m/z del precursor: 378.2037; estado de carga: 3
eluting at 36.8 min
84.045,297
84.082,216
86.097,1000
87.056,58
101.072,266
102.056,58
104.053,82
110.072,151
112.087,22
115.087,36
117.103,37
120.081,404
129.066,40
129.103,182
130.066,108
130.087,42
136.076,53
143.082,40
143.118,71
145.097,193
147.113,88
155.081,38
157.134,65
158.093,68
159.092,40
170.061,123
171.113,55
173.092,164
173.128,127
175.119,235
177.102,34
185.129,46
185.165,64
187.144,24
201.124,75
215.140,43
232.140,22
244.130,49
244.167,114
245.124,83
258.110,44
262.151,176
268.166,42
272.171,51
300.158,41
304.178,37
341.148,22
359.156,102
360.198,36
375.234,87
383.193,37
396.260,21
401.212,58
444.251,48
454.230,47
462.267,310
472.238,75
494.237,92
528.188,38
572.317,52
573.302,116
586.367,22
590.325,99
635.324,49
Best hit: TAADLAQSISR
Chance of being right: 0.99
Alternative assignments: nothing close
Molecular formula: C46H81N15O18
Calculated mass: 1131.5884 Da
Explained intensity: 59%
Species: Paracoccus denitrificans
Assigned peaks: 84.045: imm(Q-NH3); 86.097: imm(L/I); 101.072: imm(Q); 112.087: imm(R-NH3); 115.087: internal AA-CO; 143.082: internal AA; 145.097: a(2); 155.081: b(2)-H2O; 157.134: internal LA-CO; 158.093: y(1)-NH3; 173.092: b(2); 173.128: internal SI-CO; 175.119: y(1); 185.129: internal LA; 201.124: internal SI; 244.130: b(3); 245.124: y(2)-NH3; 258.110: internal AAD; 262.151: y(2); 341.148: b(4)-H2O; 359.156: b(4); 375.234: y(3); 454.230: b(5)-H2O; 462.267: y(4); 472.238: b(5); 572.317: y(5)-H2O; 573.302: y(5)-NH3; 590.325: y(5)

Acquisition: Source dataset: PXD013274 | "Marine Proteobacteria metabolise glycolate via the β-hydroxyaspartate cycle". Biological source: Paracoccus denitrificans PD1222. The sample: strain: PD1222; material: cells; time: mid-exponential phase; extract: SDS lysate, tryptic peptides (SP3). Enzymatic digestion was performed using trypsin. The measurements were made on Q Exactive.